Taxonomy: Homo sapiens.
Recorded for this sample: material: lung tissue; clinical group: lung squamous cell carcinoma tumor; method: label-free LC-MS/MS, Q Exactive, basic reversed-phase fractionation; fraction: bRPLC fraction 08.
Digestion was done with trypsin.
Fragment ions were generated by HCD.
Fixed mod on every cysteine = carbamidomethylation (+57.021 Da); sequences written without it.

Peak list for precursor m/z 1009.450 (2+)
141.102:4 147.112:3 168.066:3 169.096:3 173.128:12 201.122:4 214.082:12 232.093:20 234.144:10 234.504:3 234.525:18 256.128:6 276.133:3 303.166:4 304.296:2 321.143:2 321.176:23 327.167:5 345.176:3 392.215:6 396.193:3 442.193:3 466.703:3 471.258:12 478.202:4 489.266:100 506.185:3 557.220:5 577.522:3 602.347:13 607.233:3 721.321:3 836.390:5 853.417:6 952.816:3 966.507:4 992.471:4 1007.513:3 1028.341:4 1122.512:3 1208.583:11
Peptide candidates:
1) SGSLDDSFSDFQ[Deamidated]ELPASSK (leaning)
2) SGSLDDSFSDFQELPASSK picked at isotope +1 (doubtful)
Deamidation and a 13C precursor both add about 1 Da.
Organism: Homo sapiens | Measured neutral mass: 2016.885 Da
Explained peaks for the leading candidate: 147.11 is y1+, 234.14 is y2+, 321.18 is y3+, 392.22 is y4+, 489.27 is y5+, 602.35 is y6+, 1007.51 is y9+, 1122.51 is y10+, 232.09 is b3+, 345.18 is b4+, 303.17 is y3-H2O+, 471.26 is y5-H2O+, 214.08 is b3-H2O+, 327.17 is b4-H2O+, 442.19 is b5-H2O+, 557.22 is b6-H2O+, 141.10 is internal PA-CO, 169.10 is internal PA, 173.13 is internal SL-CO, 201.12 is internal SL, 256.13 is internal PAS